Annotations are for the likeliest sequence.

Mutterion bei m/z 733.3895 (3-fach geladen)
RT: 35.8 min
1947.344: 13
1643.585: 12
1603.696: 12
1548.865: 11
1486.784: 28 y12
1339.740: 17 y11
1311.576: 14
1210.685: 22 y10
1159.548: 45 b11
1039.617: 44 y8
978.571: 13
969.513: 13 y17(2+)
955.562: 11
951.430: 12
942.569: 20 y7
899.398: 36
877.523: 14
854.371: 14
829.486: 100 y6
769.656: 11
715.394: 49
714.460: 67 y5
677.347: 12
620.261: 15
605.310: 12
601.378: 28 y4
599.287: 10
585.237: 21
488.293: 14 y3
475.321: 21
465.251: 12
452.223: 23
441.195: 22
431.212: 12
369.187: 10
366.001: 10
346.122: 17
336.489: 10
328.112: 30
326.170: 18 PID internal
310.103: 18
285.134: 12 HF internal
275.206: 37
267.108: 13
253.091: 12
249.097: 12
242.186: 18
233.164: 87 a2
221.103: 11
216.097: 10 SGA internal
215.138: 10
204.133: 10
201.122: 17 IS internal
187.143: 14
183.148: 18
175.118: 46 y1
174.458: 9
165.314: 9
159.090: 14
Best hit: FISGAVHFEGNPIDILQK[Carbamidomethyl]R (prob. 0.75)
Observed mass: 2197.147 Da

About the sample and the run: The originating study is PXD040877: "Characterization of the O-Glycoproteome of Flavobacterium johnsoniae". The sample is from Flavobacterium johnsoniae UW101. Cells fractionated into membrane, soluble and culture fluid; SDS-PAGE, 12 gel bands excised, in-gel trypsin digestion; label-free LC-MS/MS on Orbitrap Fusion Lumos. Conditions of this sample: strain: UW101; material: soluble fraction; extract: SDS-PAGE gel bands, trypsin digest. The enzyme used for digestion was trypsin. Mass spectrometer: Orbitrap Fusion Lumos.